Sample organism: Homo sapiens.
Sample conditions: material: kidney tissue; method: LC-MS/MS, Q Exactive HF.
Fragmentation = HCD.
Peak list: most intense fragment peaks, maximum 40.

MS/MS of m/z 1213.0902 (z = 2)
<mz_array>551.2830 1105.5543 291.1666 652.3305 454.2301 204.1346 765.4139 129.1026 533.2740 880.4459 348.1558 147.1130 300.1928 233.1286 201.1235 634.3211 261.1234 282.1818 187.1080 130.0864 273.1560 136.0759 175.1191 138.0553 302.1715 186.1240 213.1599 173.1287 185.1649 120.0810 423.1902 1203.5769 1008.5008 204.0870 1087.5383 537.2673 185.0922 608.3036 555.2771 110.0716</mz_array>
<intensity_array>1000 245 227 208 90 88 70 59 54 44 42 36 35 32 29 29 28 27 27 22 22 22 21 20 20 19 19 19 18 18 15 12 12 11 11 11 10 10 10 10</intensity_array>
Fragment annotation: 147.11 [y1 +K], 204.13 [y2 +G], 291.17 [y3 +S], 454.23 [y4 +Y], 551.28 [y5 +P], 652.33 [y6 +T], 765.41 [y7 +L], 880.45 [y8 +D], 1008.50 [y9 +Q], 1105.55 [y10 +P], 129.10 [y1-18], 130.09 [y1-17], 186.12 [y2-18], 187.11 [y2-17], 273.16 [y3-18], 533.27 [y5-18], 634.32 [y6-18], 1087.54 [y10-18], 173.13 [internal SL-28], 185.16 [internal VI-28], 201.12 [internal SL], 213.16 [internal VI], 233.13 [internal PY-28], 261.12 [internal PY], 282.18 [internal SVI-18], 300.19 [internal SVI], 302.17 [internal SLT], 348.16 [internal PYS], 555.28 [internal PQDLT], 136.08 [Imm-Y]
Possible identities:
1. C[Carbamidomethyl]ASVIVSLTTQC[Carbamidomethyl]PQDLTPYSGK | good, 90%
Chemical formula: C103H169N27O36S2; Calculated mass: 2424.1665 Da; Matched intensity: 95%; Cleavages seen: 10 of 21; From protein: Proteasome adapter and scaffold protein ECM29 (ECPAS, Q5VYK3); Location: 1379-1400; Neutral mass: 2424.166 Da